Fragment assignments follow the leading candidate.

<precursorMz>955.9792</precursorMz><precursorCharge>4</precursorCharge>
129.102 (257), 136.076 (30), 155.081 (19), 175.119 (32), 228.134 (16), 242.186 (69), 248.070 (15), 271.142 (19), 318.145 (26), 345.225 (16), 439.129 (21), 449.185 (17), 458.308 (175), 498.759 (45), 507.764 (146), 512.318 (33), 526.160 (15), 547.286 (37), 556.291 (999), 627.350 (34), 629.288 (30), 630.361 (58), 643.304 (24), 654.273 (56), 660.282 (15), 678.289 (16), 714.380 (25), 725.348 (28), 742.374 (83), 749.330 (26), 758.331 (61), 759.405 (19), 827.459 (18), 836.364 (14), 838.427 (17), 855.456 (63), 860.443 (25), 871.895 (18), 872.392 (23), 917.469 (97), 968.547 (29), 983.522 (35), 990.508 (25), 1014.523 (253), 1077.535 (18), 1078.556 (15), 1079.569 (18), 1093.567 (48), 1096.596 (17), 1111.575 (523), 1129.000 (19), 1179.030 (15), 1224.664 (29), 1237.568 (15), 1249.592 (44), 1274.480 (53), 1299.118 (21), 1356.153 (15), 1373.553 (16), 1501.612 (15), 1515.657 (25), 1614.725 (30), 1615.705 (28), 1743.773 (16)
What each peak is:
175.119  y_1
345.225  y_3
458.308  y_4
630.361  y_6
759.405  y_7
860.443  y_8
917.469  y_9
1014.523  y_10
507.764  y_10++
1111.575  y_11
556.291  y_11++
1224.664  y_12
983.522  y_19++
242.186  b_2
990.508  b_10
1077.535  b_11
1237.568  b_12
1515.657  b_14
758.331  b_14++
1614.725  b_15
871.895  b_16++
1249.592  b_23++
1299.118  b_24++
742.374  y_7-NH3
498.759  y_10-H2O++
1093.567  y_11-H2O
547.286  y_11-H2O++
749.330  b_14-H2O++
155.081  int(PG)
228.134  int(VQ)
248.070  int(SC[Carbamidomethyl])
271.142  int(GNV)
318.145  int(PGY)
439.129  int(C[Carbamidomethyl]YD)
449.185  int(PGYM)
526.160  int(SC[Carbamidomethyl]YD)
136.076  imm Y
872.392  b_16++ M+1
Possible sequences:
  IKPGYMGTAASC[Carbamidomethyl]YDVQIIDDKGNVLPPGTEGDIGIR (prob. 0.98)
Mods: carbamidomethylation on C12 | Molecular formula: C166H266N44O55S2 | Monoisotopic mass: 3819.8812 Da | Precursor error: +1.7 ppm | Intensity explained: 78% | Backbone bonds with an ion: 19 of 35 | From protein: Acyl-coenzyme A synthetase ACSM2A, mitochondrial (ACSM2A, Q08AH3) | Residues: 378-413 | Protein's organism: Homo sapiens | Observed mass: 3819.888 Da | Order not shown by the fragments: I1-K2, P3-A10, Y13-D14, I18-N23, G31-D32, G34-I35

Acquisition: The sample originates from Homo sapiens. Sample details: run type: fraction series; material: kidney cortex biopsy, pooled; fraction: gel slice 12. The protease here was trypsin. Tandem mass spectra were obtained on Q Exactive HF.